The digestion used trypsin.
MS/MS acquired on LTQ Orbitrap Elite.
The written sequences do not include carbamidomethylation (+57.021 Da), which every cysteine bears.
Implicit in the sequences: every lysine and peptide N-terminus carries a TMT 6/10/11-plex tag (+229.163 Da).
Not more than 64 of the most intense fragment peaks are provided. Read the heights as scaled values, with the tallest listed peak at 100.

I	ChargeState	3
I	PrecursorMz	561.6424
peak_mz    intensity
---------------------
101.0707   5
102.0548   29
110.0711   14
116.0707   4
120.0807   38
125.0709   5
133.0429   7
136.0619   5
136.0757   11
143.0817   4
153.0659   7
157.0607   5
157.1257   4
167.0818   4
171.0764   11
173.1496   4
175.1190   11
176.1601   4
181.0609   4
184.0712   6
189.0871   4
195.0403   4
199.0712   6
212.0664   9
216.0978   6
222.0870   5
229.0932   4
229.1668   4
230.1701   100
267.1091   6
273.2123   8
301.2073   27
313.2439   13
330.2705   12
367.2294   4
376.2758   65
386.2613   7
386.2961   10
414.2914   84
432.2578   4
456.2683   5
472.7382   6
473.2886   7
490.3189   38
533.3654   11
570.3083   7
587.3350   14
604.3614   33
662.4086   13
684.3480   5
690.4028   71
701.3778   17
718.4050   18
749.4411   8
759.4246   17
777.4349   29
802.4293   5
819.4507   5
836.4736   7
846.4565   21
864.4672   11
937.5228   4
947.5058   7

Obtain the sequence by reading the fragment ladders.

Precursor m/z = 561.6424, charge = 3+, neutral mass = 1681.905 Da.

y fragments, read from the C-terminus, starting with one water and one proton (19.018):
y1 376.2758: +357.2580 = K(+229.16)
y2 490.3189: +114.0431 = N
y3 604.3614: +114.0425 = N
y4 718.4050: +114.0436 = N
y5 819.4507: +101.0457 = T
Last y -> MH+ (whole peptide): 863.46 = an unresolved gap

From a start of one proton (1.007), the b ions read from the N-terminal end:
b1 301.2073: +300.2000 = A with the terminal +229.16
b2 414.2914: +113.0841 = L/I
b4 690.4028: +276.1114 = possibly E + F (order not shown)
b5 777.4349: +87.0321 = S
b6 864.4672: +87.0323 = S

Combined: AL[276.1114]SSTNNNK. These steps give only the mass of each gap. L stands for leucine or isoleucine, which have the same mass.

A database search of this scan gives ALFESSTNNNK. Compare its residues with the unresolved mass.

The gap of 276.1114 is FE, calculated 276.111.
Calculated mass 1681.904 Da; observed 1681.905 Da.

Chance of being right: 99%
Annotation:
230.17  tag ion
414.29  b2
690.40  b4
376.28  y1
490.32  y2
120.08  immonium F
604.36  y3
777.43  b5
102.05  immonium E
301.21  b1
846.46  b6-H2O
718.41  y4
701.38  y4-NH3
759.42  b5-H2O
587.34  y3-NH3
662.41  a4
533.37  a3
864.47  b6
171.08  internal ST-H2O
386.30  a2
749.44  a5
273.21  a1
947.51  b7-H2O
836.47  a6
473.29  y2-NH3
216.10  internal TN
802.43  y5-NH3
819.45  y5
229.09  internal NN
189.09  internal ST